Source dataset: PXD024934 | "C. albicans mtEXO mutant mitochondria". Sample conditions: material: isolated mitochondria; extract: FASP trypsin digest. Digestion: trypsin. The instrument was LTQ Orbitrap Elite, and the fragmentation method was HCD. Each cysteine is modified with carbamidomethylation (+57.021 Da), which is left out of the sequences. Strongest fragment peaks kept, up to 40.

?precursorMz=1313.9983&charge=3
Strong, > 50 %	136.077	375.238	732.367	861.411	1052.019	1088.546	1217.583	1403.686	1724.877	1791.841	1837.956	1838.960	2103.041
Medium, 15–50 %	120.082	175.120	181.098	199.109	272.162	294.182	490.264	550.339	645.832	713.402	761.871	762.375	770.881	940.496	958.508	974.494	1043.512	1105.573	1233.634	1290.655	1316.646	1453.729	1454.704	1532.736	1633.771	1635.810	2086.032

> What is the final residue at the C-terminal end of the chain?
Arginine, symbol R.

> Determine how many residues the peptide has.
Residues: 36.

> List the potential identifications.
1. VLSHLYSSAFQGYSLALPTLGTTESVENLENQDSLR, 99%

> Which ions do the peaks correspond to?
m/z 120.08: imm F
m/z 136.08: imm Y
m/z 175.12: y1
m/z 181.10: int. PT-H2O
m/z 199.11: int. PT
m/z 272.16: int. SLA
m/z 375.24: y3
m/z 490.26: y4
m/z 550.34: b5
m/z 645.83: b12^2
m/z 713.40: b6
m/z 732.37: y6
m/z 761.87: b14-H2O^2
m/z 762.38: b14-H2O^2 iso1
m/z 770.88: b14^2
m/z 861.41: y7
m/z 940.50: b9-H2O
m/z 958.51: b9
m/z 974.49: y8
m/z 1043.51: y19-NH3^2
m/z 1052.02: y19^2
m/z 1088.55: y9
m/z 1105.57: b10
m/z 1217.58: y10
m/z 1233.63: b11
m/z 1290.66: b12
m/z 1316.65: y11
m/z 1403.69: y12
m/z 1453.73: b13
m/z 1532.74: y13
m/z 1633.77: y14
m/z 1724.88: b16
m/z 1791.84: y16
m/z 1837.96: b17
m/z 1838.96: b17 iso1
m/z 2103.04: y19

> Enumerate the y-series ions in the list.
y1, y3, y4, y6, y7, y8, y9, y10, y11, y12, y13, y14, y16 and y19.

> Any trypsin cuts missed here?
None were missed.

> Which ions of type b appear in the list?
b5, b6, b9, b10, b11, b12, b13, b14, b16 and b17.

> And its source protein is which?
Cytochrome b-c1 complex reductase subunit, mitochondrial (COR1, A0A1D8PP59), residues 146 to 181.